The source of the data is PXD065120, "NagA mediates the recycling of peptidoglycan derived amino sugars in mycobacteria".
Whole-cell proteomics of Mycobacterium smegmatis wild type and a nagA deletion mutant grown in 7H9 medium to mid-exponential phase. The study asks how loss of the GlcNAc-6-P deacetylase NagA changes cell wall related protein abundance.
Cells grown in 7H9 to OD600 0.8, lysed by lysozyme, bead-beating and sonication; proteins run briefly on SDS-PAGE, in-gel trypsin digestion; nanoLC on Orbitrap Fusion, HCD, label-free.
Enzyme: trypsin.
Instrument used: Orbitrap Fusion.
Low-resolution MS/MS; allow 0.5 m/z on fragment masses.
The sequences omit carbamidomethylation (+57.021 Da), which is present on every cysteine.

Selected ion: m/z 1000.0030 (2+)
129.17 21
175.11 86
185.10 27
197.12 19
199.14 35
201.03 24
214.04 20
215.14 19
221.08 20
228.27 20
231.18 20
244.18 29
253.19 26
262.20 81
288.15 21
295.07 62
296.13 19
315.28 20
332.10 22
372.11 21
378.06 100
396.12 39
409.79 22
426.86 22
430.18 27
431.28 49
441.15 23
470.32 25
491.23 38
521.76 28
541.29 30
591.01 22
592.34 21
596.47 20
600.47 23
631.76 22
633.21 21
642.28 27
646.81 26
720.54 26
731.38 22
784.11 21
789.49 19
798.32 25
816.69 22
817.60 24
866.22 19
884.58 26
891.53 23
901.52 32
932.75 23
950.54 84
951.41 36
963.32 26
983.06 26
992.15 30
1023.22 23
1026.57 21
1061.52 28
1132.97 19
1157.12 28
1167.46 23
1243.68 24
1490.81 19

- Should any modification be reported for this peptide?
  Yes, it is modified: oxidation on M1 and oxidation on M2.

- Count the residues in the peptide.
  18 amino acid residues.

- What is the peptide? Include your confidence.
  M(ox)M(ox)TIPTTLQPPLPDAQGR
Confidence in the match: 99%

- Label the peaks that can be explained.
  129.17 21 ?
175.11 86 y1
185.10 27 ?
197.12 19 ?
199.14 35 ?
201.03 24 ?
214.04 20 y2-H2O
215.14 19 ?
221.08 20 ?
228.27 20 ?
231.18 20 ?
244.18 29 ?
253.19 26 ?
262.20 81 ?
288.15 21 ?
295.07 62 b2
296.13 19 ?
315.28 20 ?
332.10 22 ?
372.11 21 ?
378.06 100 b3-H2O
396.12 39 b3
409.79 22 ?
426.86 22 ?
430.18 27 ?
431.28 49 y4
441.15 23 ?
470.32 25 ?
491.23 38 b4-H2O
521.76 28 ?
541.29 30 ?
591.01 22 ?
592.34 21 ?
596.47 20 y11^2+
600.47 23 ?
631.76 22 ?
633.21 21 ?
642.28 27 ?
646.81 26 y12^2+
720.54 26 ?
731.38 22 ?
784.11 21 ?
789.49 19 ?
798.32 25 ?
816.69 22 ?
817.60 24 ?
866.22 19 ?
884.58 26 ?
891.53 23 ?
901.52 32 ?
932.75 23 ?
950.54 84 y9
951.41 36 y9 M+1
963.32 26 ?
983.06 26 ?
992.15 30 ?
1023.22 23 ?
1026.57 21 ?
1061.52 28 y10-NH3
1132.97 19 ?
1157.12 28 ?
1167.46 23 ?
1243.68 24 b11
1490.81 19 y14

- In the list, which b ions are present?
  b2, b3 and b11.

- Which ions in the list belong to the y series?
  y1, y4, y9, y11, y12 and y14.